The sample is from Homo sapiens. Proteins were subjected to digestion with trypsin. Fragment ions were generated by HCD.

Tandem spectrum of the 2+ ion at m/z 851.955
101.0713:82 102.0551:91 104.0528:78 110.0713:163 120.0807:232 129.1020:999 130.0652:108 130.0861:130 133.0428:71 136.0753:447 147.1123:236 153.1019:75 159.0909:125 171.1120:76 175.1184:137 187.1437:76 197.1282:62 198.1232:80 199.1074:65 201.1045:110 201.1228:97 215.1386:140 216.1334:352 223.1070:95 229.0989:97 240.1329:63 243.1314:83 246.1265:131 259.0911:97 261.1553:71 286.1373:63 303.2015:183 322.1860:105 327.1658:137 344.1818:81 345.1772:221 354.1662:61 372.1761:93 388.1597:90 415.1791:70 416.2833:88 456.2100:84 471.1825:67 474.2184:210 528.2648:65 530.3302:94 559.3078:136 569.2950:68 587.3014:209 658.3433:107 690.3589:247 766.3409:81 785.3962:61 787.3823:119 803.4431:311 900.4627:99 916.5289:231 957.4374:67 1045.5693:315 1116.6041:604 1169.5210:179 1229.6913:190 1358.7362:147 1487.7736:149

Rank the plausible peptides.
SKEEIAEILC(+57.02)NIGVK
Match confidence: high, 99%
Other possibilities: none

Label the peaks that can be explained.
102.0551  Imm-E
129.1020  y1-H2O+
130.0861  y1-NH3+
133.0428  Imm-C(cam)
147.1123  y1+
171.1120  internal IG
198.1232  b2-H2O+
199.1074  b2-NH3+
215.1386  internal EI-CO
216.1334  b2+
243.1314  internal EI
259.0911  internal EE
303.2015  y3+
327.1658  b3-H2O+
345.1772  b3+
354.1662  internal EEI-H2O
372.1761  internal EEI
416.2833  y4+
456.2100  b4-H2O+
474.2184  b4+
530.3302  y5+
559.3078  a5+
569.2950  b5-H2O+
587.3014  b5+
658.3433  b6+
690.3589  y6+
787.3823  b7+
803.4431  y7+
900.4627  b8+
916.5289  y8+
1045.5693  y9+
1116.6041  y10+
1229.6913  y11+
1358.7362  y12+
1487.7736  y13+

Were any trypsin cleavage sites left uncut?
1, C-terminal to K2.

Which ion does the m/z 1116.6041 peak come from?
Assignment for m/z 1116.6041: y10+, i.e. the last 10 residues (AEILCNIGVK), charge 1+.

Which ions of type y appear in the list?
y1, y3, y4, y5, y6, y7, y8, y9, y10, y11, y12 and y13.